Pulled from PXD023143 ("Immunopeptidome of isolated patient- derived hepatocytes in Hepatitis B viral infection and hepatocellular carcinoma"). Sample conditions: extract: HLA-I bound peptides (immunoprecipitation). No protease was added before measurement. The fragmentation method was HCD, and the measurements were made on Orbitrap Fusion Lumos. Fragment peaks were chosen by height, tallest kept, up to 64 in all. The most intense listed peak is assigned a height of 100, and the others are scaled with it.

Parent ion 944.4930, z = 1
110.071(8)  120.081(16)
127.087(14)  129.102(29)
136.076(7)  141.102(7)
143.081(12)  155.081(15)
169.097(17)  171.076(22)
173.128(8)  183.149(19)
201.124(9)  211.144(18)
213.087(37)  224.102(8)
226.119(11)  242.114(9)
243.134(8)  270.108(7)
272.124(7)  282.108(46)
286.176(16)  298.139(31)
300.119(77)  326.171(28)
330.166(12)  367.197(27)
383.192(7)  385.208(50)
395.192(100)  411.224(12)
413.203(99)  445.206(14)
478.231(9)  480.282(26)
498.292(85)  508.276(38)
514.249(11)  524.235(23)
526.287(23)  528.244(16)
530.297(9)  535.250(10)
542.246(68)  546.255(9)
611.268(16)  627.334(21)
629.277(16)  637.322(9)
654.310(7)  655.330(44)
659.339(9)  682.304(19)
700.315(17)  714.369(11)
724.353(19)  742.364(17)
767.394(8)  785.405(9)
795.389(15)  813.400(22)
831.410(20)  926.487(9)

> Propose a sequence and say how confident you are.
  LPDSIESAL, 0.99

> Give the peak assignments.
183.149 (a2); 211.144 (b2); 282.108 (PDS-18 internal); 300.119 (PDS internal); 326.171 (b3); 330.166 (SIE internal); 385.208 (a4); 395.192 (b4-18); 413.203 (b4); 498.292 (a5); 508.276 (b5-18); 526.287 (b5); 542.246 (PDSIE internal); 627.334 (a6); 629.277 (PDSIES internal); 637.322 (b6-18); 655.330 (b6); 714.369 (a7); 724.353 (b7-18); 742.364 (b7); 785.405 (a8); 795.389 (b8-18); 813.400 (b8); 831.410 (y8); 926.487 (parent-18)

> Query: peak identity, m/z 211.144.
m/z 211.144, ion b2, the first 2 residues (LP), charge 1+.

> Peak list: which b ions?
b2, b3, b4, b5, b6, b7 and b8.